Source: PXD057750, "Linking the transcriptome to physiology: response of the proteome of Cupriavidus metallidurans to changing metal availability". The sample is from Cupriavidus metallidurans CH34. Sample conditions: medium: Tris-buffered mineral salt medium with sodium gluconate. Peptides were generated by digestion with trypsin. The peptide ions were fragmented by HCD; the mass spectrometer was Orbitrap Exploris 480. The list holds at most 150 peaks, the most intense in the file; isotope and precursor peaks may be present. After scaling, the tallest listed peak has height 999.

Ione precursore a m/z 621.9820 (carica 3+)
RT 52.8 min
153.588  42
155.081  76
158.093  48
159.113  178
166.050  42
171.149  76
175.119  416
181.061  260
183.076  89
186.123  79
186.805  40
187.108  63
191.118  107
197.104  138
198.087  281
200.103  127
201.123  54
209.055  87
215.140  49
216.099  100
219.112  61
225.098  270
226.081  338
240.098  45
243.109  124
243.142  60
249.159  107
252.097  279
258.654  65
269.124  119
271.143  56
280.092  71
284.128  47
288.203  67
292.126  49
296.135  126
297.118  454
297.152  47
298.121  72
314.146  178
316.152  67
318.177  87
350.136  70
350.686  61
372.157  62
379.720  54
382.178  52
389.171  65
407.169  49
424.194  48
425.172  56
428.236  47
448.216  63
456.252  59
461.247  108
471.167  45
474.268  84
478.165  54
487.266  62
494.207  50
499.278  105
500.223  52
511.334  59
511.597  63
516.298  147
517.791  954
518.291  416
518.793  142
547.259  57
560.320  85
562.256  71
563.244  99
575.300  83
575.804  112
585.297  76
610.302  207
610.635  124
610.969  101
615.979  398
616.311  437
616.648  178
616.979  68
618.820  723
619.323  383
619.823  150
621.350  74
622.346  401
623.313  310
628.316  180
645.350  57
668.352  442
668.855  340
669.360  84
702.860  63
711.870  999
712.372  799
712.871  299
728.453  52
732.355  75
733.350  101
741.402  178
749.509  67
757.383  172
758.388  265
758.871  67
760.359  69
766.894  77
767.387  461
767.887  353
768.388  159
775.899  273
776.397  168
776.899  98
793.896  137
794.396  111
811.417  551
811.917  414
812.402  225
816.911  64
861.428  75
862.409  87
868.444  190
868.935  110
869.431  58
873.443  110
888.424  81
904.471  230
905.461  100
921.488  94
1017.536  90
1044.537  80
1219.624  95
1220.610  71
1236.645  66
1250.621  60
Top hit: QNAQSVSDIYIEANRR [confident, 99%]
Precursor mass error: +0.4 ppm; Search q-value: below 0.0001; Protein match: 23S rRNA (guanosine-2'-O-)-methyltransferase RlmB (rlmB, Q1LLK6); Protein positions: 19-34; Measured neutral mass: 1862.924 Da; Residues whose order the peaks leave open: A13-R15
Labelled peaks:
y(1)-NH3+: 158.093
internal SV-CO: 159.113
y(1)+: 175.119
internal SV: 187.108
internal QS-H2O: 198.087
internal AQ: 200.103
internal QS: 216.099
b(2)-H2O+: 225.098
b(2)-NH3+: 226.081
b(2)+: 243.109
y(4)++: 258.654
b(3)-H2O+: 296.135
b(3)-NH3+: 297.118
b(3)-NH3+ iso1: 298.121
b(3)+: 314.146
internal SDI: 316.152
y(6)++: 379.720
b(4)-H2O+: 424.194
b(4)-NH3+: 425.172
y(3)-NH3+: 428.236
y(7)++: 461.247
y(4)-NH3+: 499.278
y(4)+: 516.298
y(8)++: 517.791
y(8)++ iso1: 518.291
y(8)++ iso2: 518.793
y(9)++: 575.300
y(9)++ iso1: 575.804
b(6)-H2O+: 610.302
precursor-H2O+++: 615.979
precursor-H2O+++ iso1: 616.311
precursor-H2O+++ iso2: 616.648
precursor-H2O+++ iso3: 616.979
y(10)++: 618.820
y(10)++ iso1: 619.323
y(10)++ iso2: 619.823
y(5)+: 645.350
y(11)++: 668.352
y(11)++ iso1: 668.855
y(11)++ iso2: 669.360
y(12)-H2O++: 702.860
y(12)++: 711.870
y(12)++ iso1: 712.372
y(12)++ iso2: 712.871
y(6)-NH3+: 741.402
y(13)-H2O++: 766.894
y(13)-NH3++: 767.387
y(13)-NH3++ iso1: 767.887
y(13)-NH3++ iso2: 768.388
y(13)++: 775.899
y(13)++ iso1: 776.397
y(13)++ iso2: 776.899
y(14)++: 811.417
y(14)++ iso1: 811.917
y(15)++: 868.444
y(7)-NH3+: 904.471
y(7)+: 921.488
y(8)-NH3+: 1017.536
y(10)+: 1236.645